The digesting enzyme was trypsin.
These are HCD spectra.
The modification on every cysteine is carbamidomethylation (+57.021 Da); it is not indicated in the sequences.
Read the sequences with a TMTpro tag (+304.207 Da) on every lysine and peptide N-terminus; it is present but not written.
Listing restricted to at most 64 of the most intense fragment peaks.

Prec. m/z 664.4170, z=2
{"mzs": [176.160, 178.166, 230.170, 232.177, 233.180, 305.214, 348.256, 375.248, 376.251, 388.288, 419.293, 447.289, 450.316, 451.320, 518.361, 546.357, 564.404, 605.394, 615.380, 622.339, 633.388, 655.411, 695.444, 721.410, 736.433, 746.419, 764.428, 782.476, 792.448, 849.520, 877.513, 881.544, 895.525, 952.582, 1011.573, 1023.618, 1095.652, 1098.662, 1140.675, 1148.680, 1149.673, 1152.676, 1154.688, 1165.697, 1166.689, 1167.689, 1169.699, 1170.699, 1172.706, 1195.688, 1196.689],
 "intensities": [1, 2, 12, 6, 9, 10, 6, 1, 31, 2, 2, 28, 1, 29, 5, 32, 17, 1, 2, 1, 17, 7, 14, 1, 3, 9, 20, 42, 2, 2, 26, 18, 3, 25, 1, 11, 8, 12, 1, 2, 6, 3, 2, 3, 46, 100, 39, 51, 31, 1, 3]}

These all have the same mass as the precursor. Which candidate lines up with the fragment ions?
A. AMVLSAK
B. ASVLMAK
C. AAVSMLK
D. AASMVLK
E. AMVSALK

Which one? C, AAVSMLK.

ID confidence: almost certain, 99%
Fragment annotation:
- cleaved tag, 305.214
- a_1, 348.256
- b_1, 376.251
- a_2, 419.293
- b_2, 447.289
- y_1, 451.320
- a_3, 518.361
- b_3, 546.357
- y_2, 564.404
- a_4, 605.394
- b_4-18, 615.380
- b_4, 633.388
- p-18^2, 655.411
- y_3, 695.444
- a_5, 736.433
- b_5-18, 746.419
- b_5, 764.428
- y_4, 782.476
- a_6, 849.520
- b_6, 877.513
- y_5, 881.544
- y_6, 952.582